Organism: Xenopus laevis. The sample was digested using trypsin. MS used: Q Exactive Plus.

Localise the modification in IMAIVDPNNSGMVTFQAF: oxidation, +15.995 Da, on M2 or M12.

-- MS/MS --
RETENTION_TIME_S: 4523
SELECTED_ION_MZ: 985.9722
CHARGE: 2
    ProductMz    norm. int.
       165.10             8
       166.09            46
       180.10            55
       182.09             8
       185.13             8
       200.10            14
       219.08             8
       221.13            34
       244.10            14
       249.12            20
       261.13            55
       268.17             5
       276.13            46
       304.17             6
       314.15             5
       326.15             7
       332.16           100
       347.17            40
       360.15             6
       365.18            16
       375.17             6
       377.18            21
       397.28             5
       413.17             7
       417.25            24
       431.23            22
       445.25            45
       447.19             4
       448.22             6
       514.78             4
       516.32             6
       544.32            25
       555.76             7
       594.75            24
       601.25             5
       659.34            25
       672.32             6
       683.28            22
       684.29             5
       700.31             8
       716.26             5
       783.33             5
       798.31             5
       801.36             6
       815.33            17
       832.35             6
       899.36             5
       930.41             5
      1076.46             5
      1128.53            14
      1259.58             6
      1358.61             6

The modification is placed on M2, which gives IM[+15.9949]AIVDPNNSGMVTFQAF. Judged by b2 at 261.13, b3 at 332.16 and b4 at 445.25, the fit is to M2 and not to M12.

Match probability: 0.99
Explained peaks: 166.09 y1, 365.18 y3, 261.13 b2, 332.16 b3, 445.25 b4, 544.32 b5, 659.34 b6, 1128.53 b11, 1259.58 b12, 347.17 y3-H2O, 268.17 b3-CH4SO, 314.15 b3-H2O, 304.17 a3, 417.25 a4, 516.32 a5, 326.15 internal-PNN, 375.17 internal-SGMV, 377.18 internal-TFQ, 413.17 internal-PNNS, 431.23 internal-M[+15.9949]AIV, 448.22 internal-TFQA